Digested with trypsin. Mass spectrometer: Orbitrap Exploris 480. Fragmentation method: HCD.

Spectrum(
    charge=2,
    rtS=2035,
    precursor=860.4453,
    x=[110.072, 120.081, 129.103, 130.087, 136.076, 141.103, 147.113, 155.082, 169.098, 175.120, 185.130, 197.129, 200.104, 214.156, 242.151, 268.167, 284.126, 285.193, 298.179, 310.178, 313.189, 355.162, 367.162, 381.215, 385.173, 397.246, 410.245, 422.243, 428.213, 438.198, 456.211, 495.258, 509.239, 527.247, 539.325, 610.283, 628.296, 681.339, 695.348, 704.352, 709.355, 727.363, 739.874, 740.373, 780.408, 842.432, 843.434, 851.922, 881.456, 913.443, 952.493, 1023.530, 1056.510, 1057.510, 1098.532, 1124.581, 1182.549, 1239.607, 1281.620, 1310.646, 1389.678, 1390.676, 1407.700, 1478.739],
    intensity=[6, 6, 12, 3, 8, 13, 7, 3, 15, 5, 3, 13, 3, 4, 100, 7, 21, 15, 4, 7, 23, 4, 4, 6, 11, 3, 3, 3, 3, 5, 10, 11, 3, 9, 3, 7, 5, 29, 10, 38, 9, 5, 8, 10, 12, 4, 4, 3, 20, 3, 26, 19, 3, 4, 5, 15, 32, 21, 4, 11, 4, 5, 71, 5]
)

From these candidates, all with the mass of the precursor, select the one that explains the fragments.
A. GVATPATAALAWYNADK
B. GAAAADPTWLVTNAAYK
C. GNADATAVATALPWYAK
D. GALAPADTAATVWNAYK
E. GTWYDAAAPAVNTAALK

Choice D (GALAPADTAATVWNAYK). Matched b and y ions per candidate: 2 for A, 4 for B, 2 for C, 19 for D and 1 for E.

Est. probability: 0.99
Matched peaks: y1-18 (129.103); y1-17 (130.087); imm(Y) (136.076); int(AP-28) (141.103); y1 (147.113); int(AP) (169.098); int(AL) (185.130); a3 (214.156); b3 (242.151); int(PAD) (284.126); a4 (285.193); y2 (310.178); b4 (313.189); int(APAD) (355.162); y3 (381.215); int(PADT) (385.173); b5 (410.245); int(PADTA) (456.211); y4 (495.258); int(PADTAA) (527.247); y5 (681.339); y13-18^2+ (695.348); y13^2+ (704.352); y14^2+ (739.874); y14^2+ M+1 (740.373); y6 (780.408); precursor-17^2+ (851.922); y7 (881.456); y8 (952.493); y9 (1023.530); y10 (1124.581); y11 (1239.607); y12 (1310.646); y13-18 (1389.678); y13-17 (1390.676); y13 (1407.700); y14 (1478.739)